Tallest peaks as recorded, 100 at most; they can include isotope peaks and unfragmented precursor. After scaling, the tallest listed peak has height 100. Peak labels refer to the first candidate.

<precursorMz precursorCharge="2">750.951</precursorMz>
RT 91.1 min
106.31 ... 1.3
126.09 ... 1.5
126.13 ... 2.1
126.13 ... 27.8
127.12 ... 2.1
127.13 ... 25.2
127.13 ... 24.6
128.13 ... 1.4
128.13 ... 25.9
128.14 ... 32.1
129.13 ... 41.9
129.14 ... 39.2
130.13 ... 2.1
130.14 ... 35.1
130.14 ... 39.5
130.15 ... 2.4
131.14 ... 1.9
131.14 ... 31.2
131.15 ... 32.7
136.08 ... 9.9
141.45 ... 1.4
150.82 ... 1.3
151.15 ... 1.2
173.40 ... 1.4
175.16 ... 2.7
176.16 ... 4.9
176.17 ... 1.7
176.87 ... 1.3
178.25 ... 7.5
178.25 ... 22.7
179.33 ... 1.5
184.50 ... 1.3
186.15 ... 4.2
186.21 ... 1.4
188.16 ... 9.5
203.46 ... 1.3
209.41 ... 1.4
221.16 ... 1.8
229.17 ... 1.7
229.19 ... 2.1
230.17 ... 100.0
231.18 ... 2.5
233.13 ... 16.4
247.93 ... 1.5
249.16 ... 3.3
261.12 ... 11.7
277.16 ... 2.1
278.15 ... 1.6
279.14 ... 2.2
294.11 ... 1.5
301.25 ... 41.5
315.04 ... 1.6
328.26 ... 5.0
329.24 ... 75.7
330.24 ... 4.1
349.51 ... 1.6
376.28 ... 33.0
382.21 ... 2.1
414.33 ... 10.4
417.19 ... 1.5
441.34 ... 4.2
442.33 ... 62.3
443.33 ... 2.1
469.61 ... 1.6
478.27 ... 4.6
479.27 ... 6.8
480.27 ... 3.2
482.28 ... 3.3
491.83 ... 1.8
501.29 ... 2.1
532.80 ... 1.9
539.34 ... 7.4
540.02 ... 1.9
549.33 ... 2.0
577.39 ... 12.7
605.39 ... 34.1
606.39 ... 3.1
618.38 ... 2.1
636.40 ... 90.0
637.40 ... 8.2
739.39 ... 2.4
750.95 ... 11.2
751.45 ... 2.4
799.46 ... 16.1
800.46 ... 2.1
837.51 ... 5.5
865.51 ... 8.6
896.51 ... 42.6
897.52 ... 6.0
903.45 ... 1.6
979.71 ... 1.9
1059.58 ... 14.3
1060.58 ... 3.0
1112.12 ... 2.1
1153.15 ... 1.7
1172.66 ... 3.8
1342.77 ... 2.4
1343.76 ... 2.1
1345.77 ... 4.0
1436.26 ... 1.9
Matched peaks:
376.28 → y(1) +K(tmt)
539.34 → y(2) +Y
636.40 → y(3) +P
799.46 → y(4) +Y
896.51 → y(5) +P
1059.58 → y(6) +Y
1172.66 → y(7) +I
329.24 → b(1) +(tmt)-V
442.33 → b(2) +I
605.39 → b(3) +Y
865.51 → b(5) +PY
618.38 → y(3)-H2O
301.25 → a(1)
414.33 → a(2)
577.39 → a(3)
837.51 → a(5)
750.95 → precursor²⁺
233.13 → internal-YP-CO
249.16 → internal-IY-CO
261.12 → internal-YP
277.16 → internal-IY
136.08 → immonium Y
230.17 → tag ion
126.13 → reporter
126.13 → reporter
127.12 → reporter
127.13 → reporter
127.13 → reporter
128.13 → reporter
128.13 → reporter
128.14 → reporter
129.13 → reporter
129.14 → reporter
130.13 → reporter
130.14 → reporter
130.14 → reporter
130.15 → reporter
131.14 → reporter
131.14 → reporter
131.15 → reporter
231.18 → tag ion isotope
330.24 → b(1) isotope
443.33 → b(2) isotope
606.39 → b(3) isotope
637.40 → y(3) isotope
751.45 → precursor²⁺ isotope
800.46 → y(4) isotope
897.52 → y(5) isotope
1060.58 → y(6) isotope
Ranking: {"(tmt)-VIYPYPYK(tmt)": "firm, 99%"}
Elemental formula: C70[13C]8H115N11[15N]2O16 | Calculated monoisotopic mass: 1499.8794 Da | Intensity explained: 87% | Backbone bonds with an ion: 7 of 7 | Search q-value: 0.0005 | From protein: Lytic transglycosylase catalytic (Dhaf_2473, B8FU87) | Location: 40-47 | Neutral mass: 1499.887 Da | Residues the ladder does not order: none

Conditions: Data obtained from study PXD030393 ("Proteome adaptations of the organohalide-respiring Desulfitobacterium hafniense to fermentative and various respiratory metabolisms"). The specimen is from Desulfitobacterium hafniense DCB-2. Conditions of this sample: strain: DCB-2; material: cells; extract: OFF-Gel peptide fraction; fraction: 12. For digestion, trypsin was used. Acquired on Orbitrap Fusion Lumos with HCD.